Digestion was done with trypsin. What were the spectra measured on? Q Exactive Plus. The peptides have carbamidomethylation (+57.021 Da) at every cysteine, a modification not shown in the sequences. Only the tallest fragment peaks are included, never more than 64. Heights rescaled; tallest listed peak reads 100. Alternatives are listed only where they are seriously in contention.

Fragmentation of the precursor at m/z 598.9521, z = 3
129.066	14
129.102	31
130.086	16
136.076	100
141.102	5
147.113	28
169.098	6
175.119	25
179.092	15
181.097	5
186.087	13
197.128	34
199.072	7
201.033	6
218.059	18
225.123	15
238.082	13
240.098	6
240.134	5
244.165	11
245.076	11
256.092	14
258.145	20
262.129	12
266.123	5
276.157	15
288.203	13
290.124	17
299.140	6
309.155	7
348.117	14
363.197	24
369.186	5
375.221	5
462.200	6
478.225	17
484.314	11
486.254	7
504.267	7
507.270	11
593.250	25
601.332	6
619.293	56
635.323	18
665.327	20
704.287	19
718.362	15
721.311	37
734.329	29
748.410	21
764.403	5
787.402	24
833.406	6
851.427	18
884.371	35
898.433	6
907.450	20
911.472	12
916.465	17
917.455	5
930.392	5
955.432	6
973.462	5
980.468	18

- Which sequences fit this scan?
  LQHQQLYYQDDSTR
Estimated confidence: 99%

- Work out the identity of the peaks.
  175.119 is y(1), 363.197 is y(3), 478.225 is y(4), 593.250 is y(5), 721.311 is y(6), 884.371 is y(7), 507.270 is b(4), 635.323 is b(5), 748.410 is b(6), 911.472 is b(7), 704.287 is y(6)-17, 225.123 is b(2)-17, 136.076 is imm. Y

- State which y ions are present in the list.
  y1, y3, y4, y5, y6 and y7.

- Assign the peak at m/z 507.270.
  m/z: 507.270 | Ion: b(4) | Description: the first 4 residues (LQHQ), charge 1+